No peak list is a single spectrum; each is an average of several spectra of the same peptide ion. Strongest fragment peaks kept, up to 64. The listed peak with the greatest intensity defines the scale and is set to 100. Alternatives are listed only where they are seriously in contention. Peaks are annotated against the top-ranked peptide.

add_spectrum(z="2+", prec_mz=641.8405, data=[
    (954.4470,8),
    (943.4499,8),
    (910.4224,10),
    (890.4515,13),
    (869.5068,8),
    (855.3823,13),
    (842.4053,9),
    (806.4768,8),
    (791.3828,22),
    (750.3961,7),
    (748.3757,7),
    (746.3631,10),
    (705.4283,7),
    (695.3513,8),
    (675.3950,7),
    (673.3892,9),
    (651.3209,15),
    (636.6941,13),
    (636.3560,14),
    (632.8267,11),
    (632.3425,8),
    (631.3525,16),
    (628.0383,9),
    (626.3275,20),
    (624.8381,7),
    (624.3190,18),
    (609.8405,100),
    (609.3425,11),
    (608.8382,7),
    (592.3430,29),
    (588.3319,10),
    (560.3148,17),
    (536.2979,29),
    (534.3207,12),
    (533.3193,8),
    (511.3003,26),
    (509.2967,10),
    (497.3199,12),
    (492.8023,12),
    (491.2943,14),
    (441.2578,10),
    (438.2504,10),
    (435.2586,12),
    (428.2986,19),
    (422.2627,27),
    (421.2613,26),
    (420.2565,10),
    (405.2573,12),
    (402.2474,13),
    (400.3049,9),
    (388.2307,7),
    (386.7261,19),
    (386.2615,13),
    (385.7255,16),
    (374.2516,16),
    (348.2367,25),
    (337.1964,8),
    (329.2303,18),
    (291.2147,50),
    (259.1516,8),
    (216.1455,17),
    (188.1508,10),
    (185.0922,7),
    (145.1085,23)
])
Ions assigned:
291.2147 → y1 +K(+144.10)
438.2504 → y2 +M(+15.99)
624.3190 → y4 +GE
695.3513 → y5 +A
855.3823 → y6 +C(+57.02)
954.4470 → y7 +V
216.1455 → b1 +(+144.10)-A
329.2303 → b2 +I
428.2986 → b3 +V
588.3319 → b4 +C(+57.02)
374.2516 → y2-CH4SO
560.3148 → y4-CH4SO
631.3525 → y5-CH4SO
791.3828 → y6-CH4SO
890.4515 → y7-CH4SO
188.1508 → a1
400.3049 → a3
609.8405 → parent-CH4SO++
145.1085 → tag ion
Sequences that fit:
#1 (+144.10)-AIVC(+57.02)AGEM(+15.99)K(+144.10) [firm]
PTMs: an iTRAQ 4-plex tag on the N-terminus, carbamidomethylation on C4, oxidation on M8 and an iTRAQ 4-plex tag on K9
Formula: C48[13C]6H95N13[15N]2O16S2
Theoretical neutral mass: 1281.6665 Da
Matched intensity: 41%
Bond coverage: 7 of 8
Order taken from the database: G6-E7

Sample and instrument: The analysed material came from Plasmodium falciparum. The fragments were produced by HCD.